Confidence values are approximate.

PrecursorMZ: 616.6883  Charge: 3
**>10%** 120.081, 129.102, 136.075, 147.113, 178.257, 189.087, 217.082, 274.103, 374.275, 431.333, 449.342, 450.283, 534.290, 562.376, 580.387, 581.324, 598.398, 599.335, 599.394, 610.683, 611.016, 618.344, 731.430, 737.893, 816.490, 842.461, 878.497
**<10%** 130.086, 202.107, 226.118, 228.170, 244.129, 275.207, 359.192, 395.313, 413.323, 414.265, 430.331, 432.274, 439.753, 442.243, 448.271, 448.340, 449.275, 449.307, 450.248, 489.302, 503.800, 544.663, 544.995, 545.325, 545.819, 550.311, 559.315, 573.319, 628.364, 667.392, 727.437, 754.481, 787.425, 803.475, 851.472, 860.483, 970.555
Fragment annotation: y_1 = 147.113 | y_2 = 275.207 | y_3 = 374.275 | y_4 = 489.302 | y_5 = 618.344 | y_6 = 731.430 | y_7 = 878.497 | y_7 2+ = 439.753 | y_8 2+ = 503.800 | y_11 2+ = 667.392 | y_14 2+ = 816.490 | y_14 3+ = 544.663 | b_2 = 217.082 | b_3 = 274.103 | b_6 = 628.364 | b_7 = 727.437 | b_8 = 842.461 | b_9 = 970.555 | b_10 2+ = 559.315 | b_13 2+ = 737.893 | b_14 2+ = 787.425 | b_15 2+ = 851.472 | y_1-H2O = 129.102 | y_1-NH3 = 130.086 | y_7-H2O = 860.483 | b_10-H2O 2+ = 550.311 | a_2 = 189.087 | parent-H2O 3+ = 610.683 | parent-NH3 3+ = 611.016 | imm. F = 120.081 | y_14 3+ isotope = 544.995 | y_14 3+ 2nd isotope = 545.325
Candidate sequences: {"SEGLKLVDKFLEDVKK": "near certain"}
Mods: none
Calculated mass: 1847.0404 Da
Bonds covered: 13 of 15
From protein: Alpha-1-antitrypsin (SERPINA1, P01009)
Species: Homo sapiens
Precursor neutral mass: 1847.043 Da

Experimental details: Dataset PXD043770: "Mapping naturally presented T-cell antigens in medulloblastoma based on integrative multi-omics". This one is from Homo sapiens. Recorded for this sample: material: brain tumor tissue; clinical group: medulloblastoma; extract: HLA class II immunoprecipitation (Tü39 and L243). No protease digestion was performed before the peptides were measured. Acquired on Orbitrap Fusion Lumos with HCD.